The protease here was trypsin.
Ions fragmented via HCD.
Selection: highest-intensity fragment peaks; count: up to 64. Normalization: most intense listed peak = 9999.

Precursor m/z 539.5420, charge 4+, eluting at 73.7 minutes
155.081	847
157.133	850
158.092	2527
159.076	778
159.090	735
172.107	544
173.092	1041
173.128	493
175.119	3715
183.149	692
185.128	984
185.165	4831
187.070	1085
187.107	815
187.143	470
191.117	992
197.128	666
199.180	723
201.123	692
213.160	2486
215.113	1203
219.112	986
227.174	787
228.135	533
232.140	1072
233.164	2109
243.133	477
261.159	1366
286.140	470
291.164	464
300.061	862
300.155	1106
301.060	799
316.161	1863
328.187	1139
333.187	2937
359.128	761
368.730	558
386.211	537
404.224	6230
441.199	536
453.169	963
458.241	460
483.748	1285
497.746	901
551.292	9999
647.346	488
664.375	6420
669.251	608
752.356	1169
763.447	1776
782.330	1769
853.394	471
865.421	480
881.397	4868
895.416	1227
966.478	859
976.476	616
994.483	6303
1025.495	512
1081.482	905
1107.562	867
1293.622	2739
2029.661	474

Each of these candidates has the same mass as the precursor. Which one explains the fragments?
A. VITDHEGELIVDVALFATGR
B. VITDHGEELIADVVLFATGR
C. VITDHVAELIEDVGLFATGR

Answer: B, VITDHGEELIADVVLFATGR. Count of matched b and y ions: 13 for A, 15 for B and 7 for C.

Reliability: secure, 99%
Fragment ions: 175.119: y1, 232.140: y2, 333.187: y3, 404.224: y4, 551.292: y5, 664.375: y6, 763.447: y7, 213.160: b2, 752.356: b7, 881.397: b8, 441.199: b8++, 994.483: b9, 497.746: b9++, 1107.562: b10, 1293.622: b12, 158.092: y1-NH3, 215.113: y2-NH3, 316.161: y3-NH3, 386.211: y4-H2O, 647.346: y6-NH3, 976.476: b9-H2O, 185.165: a2, 155.081: internal AT-H2O, 157.133: internal IA-CO, 159.076: internal TG, 173.092: internal AT, 185.128: internal IA, 187.070: internal GE, 191.117: internal FA-CO, 199.180: internal LI-CO, 219.112: internal FA, 227.174: internal LI, 233.164: internal LF-CO, 243.133: internal EL, 261.159: internal LF, 286.140: internal ADV, 300.155: internal IAD, 453.169: internal HGEE